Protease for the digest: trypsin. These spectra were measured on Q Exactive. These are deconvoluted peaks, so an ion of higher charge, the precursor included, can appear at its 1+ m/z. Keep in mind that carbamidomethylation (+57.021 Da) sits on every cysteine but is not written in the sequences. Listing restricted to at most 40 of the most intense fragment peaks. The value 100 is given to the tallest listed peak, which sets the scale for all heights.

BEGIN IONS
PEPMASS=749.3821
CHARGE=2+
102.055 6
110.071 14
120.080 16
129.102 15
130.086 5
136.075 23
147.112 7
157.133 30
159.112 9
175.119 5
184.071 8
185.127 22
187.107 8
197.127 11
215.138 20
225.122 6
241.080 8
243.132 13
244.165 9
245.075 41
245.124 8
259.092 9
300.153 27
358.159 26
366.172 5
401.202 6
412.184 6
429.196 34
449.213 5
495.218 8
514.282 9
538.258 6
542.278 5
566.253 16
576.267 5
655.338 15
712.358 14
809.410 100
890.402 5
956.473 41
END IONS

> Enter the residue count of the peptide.
Length: 15 residues.

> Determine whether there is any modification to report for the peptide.
No modifications to list.

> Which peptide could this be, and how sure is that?
#1 AIDEIFPGPGGEAPK | 0.99

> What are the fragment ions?
immonium E	102.055
immonium F	120.080
y1-H2O	129.102
y1-NH3	130.086
y1	147.112
a2	157.133
b2	185.127
internal EI-CO	215.138
internal EI-H2O	225.122
internal EI	243.132
y2	244.165
internal DE	245.075
b3	300.153
internal IDE	358.159
internal PGPGG	366.172
a4	401.202
b4	429.196
internal PGPGGE	495.218
a5	514.282
b5	542.278
y7	655.338
y8	712.358
y9	809.410
y10	956.473